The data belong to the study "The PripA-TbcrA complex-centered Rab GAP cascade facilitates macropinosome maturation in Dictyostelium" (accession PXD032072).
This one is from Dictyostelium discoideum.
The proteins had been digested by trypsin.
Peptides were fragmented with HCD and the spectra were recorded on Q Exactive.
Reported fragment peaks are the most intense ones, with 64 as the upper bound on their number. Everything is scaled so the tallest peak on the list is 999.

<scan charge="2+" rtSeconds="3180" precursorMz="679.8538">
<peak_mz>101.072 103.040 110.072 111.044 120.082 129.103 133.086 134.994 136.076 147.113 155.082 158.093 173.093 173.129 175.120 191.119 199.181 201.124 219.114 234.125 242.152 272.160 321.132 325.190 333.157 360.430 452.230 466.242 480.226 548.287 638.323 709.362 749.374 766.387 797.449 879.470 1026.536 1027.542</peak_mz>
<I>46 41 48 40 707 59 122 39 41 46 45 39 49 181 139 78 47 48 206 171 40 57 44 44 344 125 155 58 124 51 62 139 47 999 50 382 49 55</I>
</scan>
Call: FANFIGATAFSGR
Estimated confidence: near certain, 99%
Alternative assignments: -
Monoisotopic mass: 1357.6779 Da
Intensity explained: 73%
Bond coverage: 8 of 12
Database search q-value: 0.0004
Protein match: Small ribosomal subunit protein uS2 (rpsA, Q55BY1)
Protein positions: 90-102
Taxon: Dictyostelium discoideum
Neutral mass: 1357.693 Da
Residues the ladder does not order: F1-A2, T8-A9, F10-G12
Fragment assignments:
  120.08 imm. F
  155.08 internal-AT-H2O
  158.09 y1-NH3
  173.09 internal-AT
  175.12 y1
  191.12 a2
  219.11 b2
  242.15 internal-IGA
  333.16 b3
  452.23 a4
  466.24 y4
  480.23 b4
  638.32 y6
  709.36 y7
  766.39 y8
  879.47 y9
  1026.54 y10
  1027.54 y10 13C